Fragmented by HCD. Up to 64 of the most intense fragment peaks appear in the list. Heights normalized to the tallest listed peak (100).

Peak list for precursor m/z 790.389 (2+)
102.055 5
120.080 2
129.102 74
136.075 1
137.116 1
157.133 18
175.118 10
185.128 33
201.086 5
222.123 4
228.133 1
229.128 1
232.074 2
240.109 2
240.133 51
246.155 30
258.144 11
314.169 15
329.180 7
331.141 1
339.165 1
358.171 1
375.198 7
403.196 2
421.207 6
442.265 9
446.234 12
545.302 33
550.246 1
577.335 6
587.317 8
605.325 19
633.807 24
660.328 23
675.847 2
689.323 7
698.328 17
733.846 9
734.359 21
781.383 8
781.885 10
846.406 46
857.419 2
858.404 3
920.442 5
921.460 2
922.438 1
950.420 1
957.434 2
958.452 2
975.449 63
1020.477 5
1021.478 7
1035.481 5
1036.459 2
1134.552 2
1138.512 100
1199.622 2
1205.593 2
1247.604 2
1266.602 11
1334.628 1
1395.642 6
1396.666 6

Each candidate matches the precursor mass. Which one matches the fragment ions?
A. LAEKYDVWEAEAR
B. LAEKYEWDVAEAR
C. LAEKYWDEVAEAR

Candidate B. b and y ions that find a matching peak: 18 for A, 22 for B and 20 for C.

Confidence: 0.99
Annotation:
mz,ion
102.055,Imm-E
136.075,Imm-Y
157.133,a2
175.118,y1
185.128,b2
201.086,AE internal
229.128,y2-NH3
240.133,EK-H2O internal
246.155,y2
258.144,EK internal
314.169,b3
329.180,AEK internal
358.171,y3-NH3
375.198,y3
403.196,EKY-H2O internal
421.207,EKY internal
442.265,b4
446.234,y4
545.302,y5
550.246,EKYE internal
577.335,a5
587.317,b5-H2O
605.325,b5
633.807,y10++
660.328,y6
689.323,y11-H2O++
698.328,y11++
733.846,y12++
781.383,precursor-H2O++
781.885,precursor-H2O++ 13C
846.406,y7
920.442,b7
957.434,y8-H2O
975.449,y8
1035.481,b8
1134.552,b9
1138.512,y9
1266.602,y10
1334.628,b11
1395.642,y11